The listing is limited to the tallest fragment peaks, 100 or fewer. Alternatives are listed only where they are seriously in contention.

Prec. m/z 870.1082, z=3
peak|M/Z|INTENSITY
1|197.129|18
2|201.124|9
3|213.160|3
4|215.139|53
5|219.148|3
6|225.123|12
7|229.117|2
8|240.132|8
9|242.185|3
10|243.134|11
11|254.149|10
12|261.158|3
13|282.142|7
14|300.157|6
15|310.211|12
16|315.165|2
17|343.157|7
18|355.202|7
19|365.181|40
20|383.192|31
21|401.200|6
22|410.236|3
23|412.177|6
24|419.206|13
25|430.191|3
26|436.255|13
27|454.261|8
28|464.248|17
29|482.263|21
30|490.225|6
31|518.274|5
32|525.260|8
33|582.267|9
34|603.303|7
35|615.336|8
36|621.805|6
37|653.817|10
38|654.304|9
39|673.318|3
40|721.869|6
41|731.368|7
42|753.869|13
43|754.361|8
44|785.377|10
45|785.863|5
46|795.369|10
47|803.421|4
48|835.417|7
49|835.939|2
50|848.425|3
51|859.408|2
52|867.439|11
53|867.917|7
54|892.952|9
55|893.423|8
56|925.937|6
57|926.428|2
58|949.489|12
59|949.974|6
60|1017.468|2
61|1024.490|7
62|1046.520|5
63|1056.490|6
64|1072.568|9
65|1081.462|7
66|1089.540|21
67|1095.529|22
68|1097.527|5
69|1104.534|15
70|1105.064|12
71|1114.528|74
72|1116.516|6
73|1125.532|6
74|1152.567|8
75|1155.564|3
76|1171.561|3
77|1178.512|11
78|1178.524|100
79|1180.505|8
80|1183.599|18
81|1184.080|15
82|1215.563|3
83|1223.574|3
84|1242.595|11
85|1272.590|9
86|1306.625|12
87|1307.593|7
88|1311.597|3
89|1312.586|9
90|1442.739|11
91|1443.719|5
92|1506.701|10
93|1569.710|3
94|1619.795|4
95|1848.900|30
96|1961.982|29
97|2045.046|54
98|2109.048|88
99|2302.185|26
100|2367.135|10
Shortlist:
1) EIGTVFLDNISLKPGNDNVYPM[+15.9949]R - secure
Formula: C115H182N30O37S
Calculated mass: 2607.3003 Da
Precursor error: +1.0 ppm
Explained intensity: 57%
Taxon: Sordaria macrospora
Order taken from the database: E1-I2, S11-L12, G15-D17, N18-V19, P21-R23
Marked peaks:
201.124,TV internal
215.139,a2
225.123,b2-18
229.117,LD internal
242.185,LK internal
243.134,b2
261.158,FL internal
282.142,b3-18
300.157,b3
315.165,NIS internal
383.192,b4-18
401.200,b4
419.206,y3
430.191,DNIS internal
482.263,b5-18
518.274,y4-64
582.267,y4
653.817,y11^2
721.869,y13-64^2
753.869,y13^2
795.369,y6
867.439,y15^2
1017.468,y9-64
1046.520,y18-17^2
1081.462,y9
1114.528,y10-64
1178.524,y10
1183.599,y21^2
1306.625,y11
1442.739,y13-64
1619.795,y14
1848.900,y16
1961.982,y17
2045.046,y18-64
2109.048,y18
2302.185,y21-64

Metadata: The origin of the sample is Sordaria macrospora. Sample details: material: mycelium; medium: biomalt maize medium (BMM), liquid; time: 3 days growth; extract: anti-TagRFP-T pulldown, in-gel tryptic digest. Protein cleavage by trypsin. Acquisition instrument: Q Exactive HF. Peaks come from MaxQuant's processed lists, in which most multiply charged fragments are given as 1+.